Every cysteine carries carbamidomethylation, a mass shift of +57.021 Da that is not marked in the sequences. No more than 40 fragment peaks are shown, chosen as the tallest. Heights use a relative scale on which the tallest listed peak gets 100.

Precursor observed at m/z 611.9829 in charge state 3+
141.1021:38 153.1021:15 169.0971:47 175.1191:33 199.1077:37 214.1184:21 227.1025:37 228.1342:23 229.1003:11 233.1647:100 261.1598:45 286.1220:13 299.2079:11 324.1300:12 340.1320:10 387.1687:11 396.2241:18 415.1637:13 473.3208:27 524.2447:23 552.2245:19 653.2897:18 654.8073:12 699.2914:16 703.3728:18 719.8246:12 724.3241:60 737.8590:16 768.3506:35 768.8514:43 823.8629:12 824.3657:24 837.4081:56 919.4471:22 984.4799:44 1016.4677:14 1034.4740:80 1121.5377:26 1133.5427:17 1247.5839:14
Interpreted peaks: 473.3208 (y4); 703.3728 (y6 +DD); 919.4471 (y8 +TD); 1034.4740 (y9 +D); 1133.5427 (y10 +V); 1247.5839 (y11 +N); 737.8590 (y14^2 +GGL); 261.1598 (b2 +LF); 1016.4677 (y9-18); 233.1647 (a2); 214.1184 (internal VGG); 228.1342 (internal GGL)
Candidate: LFVGGLNVDTDDDGLRK (high)
Modified residues: none | Elemental formula: C79H128N22O28 | Monoisotopic mass: 1832.9268 Da | Precursor mass error: +0.0 ppm | Intensity explained: 36% | Backbone bonds with an ion: 8 of 16 | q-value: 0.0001 | Source protein: Heteroous nuclear ribonucleoprotein A0 (HNRNPA0, A0A671YDI5) | Protein positions: 8-24 | Precursor neutral mass: 1832.927 Da | Order not shown by the fragments: L1-F2, G4-L6, T10-D11, G14-K17
Looks chimeric with: APEPMGEHFIAESFDR [z=3] - 169.0971 (b2); 175.1191 (y1); 524.2447 (y4); 653.2897 (y5); 724.3241 (y6); 837.4081 (y7); 984.4799 (y8); 1121.5377 (y9)

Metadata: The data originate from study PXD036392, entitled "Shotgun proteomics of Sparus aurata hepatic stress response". Taxonomy: Sparus aurata. Experimental condition: material: liver; trial: overcrowding; time: 54 days. Peptides were produced with trypsin as the protease. Acquired on Q Exactive.